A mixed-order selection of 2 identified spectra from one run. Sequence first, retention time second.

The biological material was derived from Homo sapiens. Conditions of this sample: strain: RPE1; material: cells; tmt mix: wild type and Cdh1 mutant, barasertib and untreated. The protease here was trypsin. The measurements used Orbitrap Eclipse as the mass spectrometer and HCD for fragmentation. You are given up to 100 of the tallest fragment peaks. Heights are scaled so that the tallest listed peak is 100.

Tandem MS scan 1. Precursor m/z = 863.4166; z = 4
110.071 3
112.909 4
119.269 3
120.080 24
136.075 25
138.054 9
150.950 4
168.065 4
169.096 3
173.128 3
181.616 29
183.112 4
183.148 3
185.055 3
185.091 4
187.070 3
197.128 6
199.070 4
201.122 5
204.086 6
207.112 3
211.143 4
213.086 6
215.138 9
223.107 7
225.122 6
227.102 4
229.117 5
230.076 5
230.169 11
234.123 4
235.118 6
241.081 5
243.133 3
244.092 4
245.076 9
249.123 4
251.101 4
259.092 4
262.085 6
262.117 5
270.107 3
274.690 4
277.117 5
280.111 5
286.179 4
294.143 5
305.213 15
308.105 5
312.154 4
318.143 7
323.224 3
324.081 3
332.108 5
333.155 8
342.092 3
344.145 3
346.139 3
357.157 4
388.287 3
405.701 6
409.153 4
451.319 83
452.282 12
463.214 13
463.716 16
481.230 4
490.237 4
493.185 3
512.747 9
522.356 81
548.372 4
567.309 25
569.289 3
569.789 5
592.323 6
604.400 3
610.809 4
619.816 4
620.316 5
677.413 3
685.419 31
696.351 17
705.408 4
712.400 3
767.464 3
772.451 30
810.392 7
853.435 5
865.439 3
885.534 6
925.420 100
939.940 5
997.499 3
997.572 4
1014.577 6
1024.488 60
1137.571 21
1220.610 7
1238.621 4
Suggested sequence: [TMTpro]-FDENDVITC[Carbamidomethyl]FANFESDEVELSYAK[TMTpro]
Confidence: confident
Fragment annotation:
ion	m/z
y1	451.32
y2	522.36
y3	685.42
y4	772.45
y5	885.53
y6	1014.58
b1	452.28
b2	567.31
b3	696.35
b4	810.39
b5	925.42
b6	1024.49
b7	1137.57
b8	1238.62
b8-H2O	1220.61
int LS-CO	173.13
int LS-H2O	183.11
int IT-H2O	197.13
int LS	201.12
int IT	215.14
int SY-CO	223.11
int EL-H2O	225.12
int EV	229.12
int ND	230.08
int NF-CO	234.12
int EL	243.13
int EN	244.09
int DE	245.08
int FE-CO	249.12
int SY	251.10
int TC[Carbamidomethyl]	262.09
int NF	262.12
int FE	277.12
int C[Carbamidomethyl]F-CO	280.11
int C[Carbamidomethyl]F	308.11
int ESD	332.11
int FAN	333.16
int DEV	344.15
int TC[Carbamidomethyl]F	409.15
int C[Carbamidomethyl]FAN	493.19
immonium F	120.08
immonium Y	136.08
cleaved tag	305.21
Elution time: 138.1 minutes

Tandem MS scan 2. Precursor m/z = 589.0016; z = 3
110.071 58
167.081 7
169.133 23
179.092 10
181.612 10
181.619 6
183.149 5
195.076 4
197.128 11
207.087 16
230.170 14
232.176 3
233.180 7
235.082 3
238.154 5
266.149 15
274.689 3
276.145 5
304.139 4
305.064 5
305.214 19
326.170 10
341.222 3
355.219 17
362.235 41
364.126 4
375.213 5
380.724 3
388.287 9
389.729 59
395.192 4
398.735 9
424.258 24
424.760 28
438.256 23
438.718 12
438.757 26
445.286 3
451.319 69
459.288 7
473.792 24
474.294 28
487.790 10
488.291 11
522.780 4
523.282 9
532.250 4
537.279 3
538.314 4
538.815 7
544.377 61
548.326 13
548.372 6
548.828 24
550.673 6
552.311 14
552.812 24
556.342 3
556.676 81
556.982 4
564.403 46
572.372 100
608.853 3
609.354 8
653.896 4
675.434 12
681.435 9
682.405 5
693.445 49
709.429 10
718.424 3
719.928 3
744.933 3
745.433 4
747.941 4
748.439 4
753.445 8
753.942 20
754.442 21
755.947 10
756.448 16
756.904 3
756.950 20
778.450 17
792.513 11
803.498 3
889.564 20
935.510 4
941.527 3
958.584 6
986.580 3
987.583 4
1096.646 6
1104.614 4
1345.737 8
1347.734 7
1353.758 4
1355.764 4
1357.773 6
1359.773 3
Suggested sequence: [TMTpro]-GPIHS[Phospho]PVELK[TMTpro]
Confidence: confident
Fragment annotation:
ion	m/z
y1	451.32
y2	564.40
y3	693.45
y4	792.51
y5	889.56
y5²⁺	445.29
b1	362.24
b2	459.29
b3	572.37
b4	709.43
b4²⁺	355.22
b5²⁺	438.72
y3-H2O	675.43
y6-H3PO4	958.58
y7-H3PO4²⁺	548.33
b5-H3PO4	778.45
b5-H3PO4²⁺	389.73
b6-H3PO4²⁺	438.26
b7-H3PO4²⁺	487.79
b8-H3PO4²⁺	552.31
b9-H3PO4²⁺	608.85
a3	544.38
a4	681.44
prec-H3PO4³⁺	556.34
int PV-CO	169.13
int PV	197.13
int HS[Phospho]	305.06
int PVE	326.17
int S[Phospho]PV	364.13
immonium H	110.07
cleaved tag	305.21
b7-H3PO4²⁺ iso1	488.29
Elution time: 42.2 minutes